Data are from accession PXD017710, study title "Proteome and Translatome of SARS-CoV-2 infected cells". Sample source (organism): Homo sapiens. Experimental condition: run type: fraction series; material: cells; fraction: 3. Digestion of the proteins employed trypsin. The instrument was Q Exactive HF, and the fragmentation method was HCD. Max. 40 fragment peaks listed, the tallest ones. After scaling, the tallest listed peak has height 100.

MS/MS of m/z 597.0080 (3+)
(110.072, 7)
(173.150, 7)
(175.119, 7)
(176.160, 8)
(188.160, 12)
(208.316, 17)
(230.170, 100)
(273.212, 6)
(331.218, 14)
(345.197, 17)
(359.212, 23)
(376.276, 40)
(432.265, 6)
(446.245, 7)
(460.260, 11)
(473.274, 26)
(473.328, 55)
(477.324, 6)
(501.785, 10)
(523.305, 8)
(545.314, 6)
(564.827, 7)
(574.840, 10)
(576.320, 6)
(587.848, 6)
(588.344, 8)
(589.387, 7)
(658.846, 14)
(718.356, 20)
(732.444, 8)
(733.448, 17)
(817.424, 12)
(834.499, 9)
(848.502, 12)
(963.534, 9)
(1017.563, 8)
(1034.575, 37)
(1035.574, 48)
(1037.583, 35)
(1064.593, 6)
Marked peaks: 376.276 (y1 +K[TMT6plex]); 473.328 (y2 +P); 473.274 (b5(2+)); 501.785 (b6(2+) +G); 658.846 (b10(2+)); 230.170 (whole tag)
Match: [TMT6plex]-K[TMT6plex]EGGDGAAGDPK[TMT6plex]
Confidence in the match: 85%
Mods: a TMT 6/10/11-plex tag on the N-terminus, a TMT 6/10/11-plex tag on K1 and a TMT 6/10/11-plex tag on K12
Monoisotopic mass: 1787.9986 Da
Precursor error: +2.0 ppm
Matched intensity: 37%
Bonds covered: 4 of 11
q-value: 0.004
From protein: 28 kDa heat- and acid-stable phosphoprotein (PDAP1, Q13442)
Residues: 41-52
Observed mass: 1788.002 Da
Termini: one end was not made by the enzyme